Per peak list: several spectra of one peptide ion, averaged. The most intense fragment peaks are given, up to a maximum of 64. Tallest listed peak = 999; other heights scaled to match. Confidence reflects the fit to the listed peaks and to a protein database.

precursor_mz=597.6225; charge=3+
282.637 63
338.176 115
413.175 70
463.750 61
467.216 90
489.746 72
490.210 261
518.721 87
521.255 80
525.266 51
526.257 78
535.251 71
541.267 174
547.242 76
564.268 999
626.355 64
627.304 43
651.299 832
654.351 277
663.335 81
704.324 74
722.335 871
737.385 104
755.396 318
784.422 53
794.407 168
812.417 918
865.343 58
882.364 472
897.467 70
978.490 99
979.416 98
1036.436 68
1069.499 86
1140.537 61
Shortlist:
* KPWEITGPC(cam)ASPEYR: 0.99
Bond coverage: 10 of 14 | Residues whose order the peaks leave open: K1-E4, Y14-R15
Assigned peaks: 338.176 y2, 467.216 y3, 564.268 y4, 282.637 y4²⁺, 651.299 y5, 722.335 y6, 882.364 y7, 979.416 y8, 490.210 y8²⁺, 1036.436 y9, 518.721 y9²⁺, 541.267 b4, 654.351 b5, 755.396 b6, 812.417 b7, 1069.499 b9, 535.251 b9²⁺, 1140.537 b10, 547.242 y4-NH3, 704.324 y6-H2O, 865.343 y7-NH3, 737.385 b6-H2O, 794.407 b7-H2O, 626.355 a5, 784.422 a7, 413.175 int. PWE, 526.257 int. PWEI, 627.304 int. PWEIT

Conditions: Organism: Zea mays. The data were collected using CID fragmentation.